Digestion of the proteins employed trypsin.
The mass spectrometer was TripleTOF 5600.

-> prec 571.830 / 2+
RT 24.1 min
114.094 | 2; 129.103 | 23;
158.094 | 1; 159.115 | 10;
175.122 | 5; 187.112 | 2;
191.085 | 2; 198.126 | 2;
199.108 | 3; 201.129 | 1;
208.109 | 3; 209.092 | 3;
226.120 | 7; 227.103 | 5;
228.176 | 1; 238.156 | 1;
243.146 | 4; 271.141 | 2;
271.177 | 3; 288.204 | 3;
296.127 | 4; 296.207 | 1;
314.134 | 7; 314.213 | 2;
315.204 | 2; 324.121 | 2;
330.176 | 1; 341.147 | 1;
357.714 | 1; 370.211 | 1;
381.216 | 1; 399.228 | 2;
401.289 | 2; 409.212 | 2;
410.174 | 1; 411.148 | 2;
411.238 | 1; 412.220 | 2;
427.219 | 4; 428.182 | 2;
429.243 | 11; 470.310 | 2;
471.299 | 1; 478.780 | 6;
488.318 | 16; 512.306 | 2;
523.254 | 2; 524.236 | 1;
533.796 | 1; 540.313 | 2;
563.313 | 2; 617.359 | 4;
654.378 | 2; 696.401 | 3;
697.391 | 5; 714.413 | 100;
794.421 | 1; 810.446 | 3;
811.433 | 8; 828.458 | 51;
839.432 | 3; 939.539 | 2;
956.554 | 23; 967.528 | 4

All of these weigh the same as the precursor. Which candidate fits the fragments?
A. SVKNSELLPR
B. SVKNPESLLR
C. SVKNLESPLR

SVKNPESLLR, candidate B. b and y ions with a match: 8 for A, 12 for B and 9 for C.

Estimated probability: 0.99
Fragment annotation: 158.094 = y1-NH3; 159.115 = a2; 175.122 = y1; 199.108 = PE-CO internal; 209.092 = PE-H2O internal; 227.103 = PE internal; 243.146 = KN internal; 271.177 = y2-NH3; 288.204 = y2; 296.127 = PES-H2O internal; 314.134 = PES internal; 315.204 = b3; 341.147 = NPE internal; 357.714 = y6++; 401.289 = y3; 411.238 = b4-H2O; 412.220 = b4-NH3; 427.219 = PESL internal; 429.243 = b4; 470.310 = y4-H2O; 471.299 = y4-NH3; 478.780 = y8++; 488.318 = y4; 563.313 = precursor-NH3++; 617.359 = y5; 696.401 = y6-H2O; 697.391 = y6-NH3; 714.413 = y6; 810.446 = y7-H2O; 811.433 = y7-NH3; 828.458 = y7; 939.539 = y8-NH3; 956.554 = y8